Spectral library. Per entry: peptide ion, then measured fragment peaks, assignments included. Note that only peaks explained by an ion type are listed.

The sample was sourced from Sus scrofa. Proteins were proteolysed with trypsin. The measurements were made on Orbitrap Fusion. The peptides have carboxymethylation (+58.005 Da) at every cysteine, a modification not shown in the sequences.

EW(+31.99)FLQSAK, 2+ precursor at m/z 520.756
101.072 91 imm(Q)
102.056 183 a_1
120.082 605 imm(F)
129.104 350 y_1-H2O
130.088 227 y_1-NH3
147.114 411 y_1
201.126 314 y_2-NH3
218.152 180 y_2
287.138 59 internal-QSA
305.186 669 y_3
330.113 711 b_2-H2O
348.123 132 b_2
389.223 62 internal-FLQ
415.235 241 y_4-H2O
416.220 543 y_4-NH3
433.246 600 y_4
477.183 397 b_3-H2O
495.194 56 b_3
546.332 716 y_5
676.374 80 y_6-NH3
693.401 999 y_6
894.447 59 y_7-NH3
911.475 80 y_7
Confidence: highly likely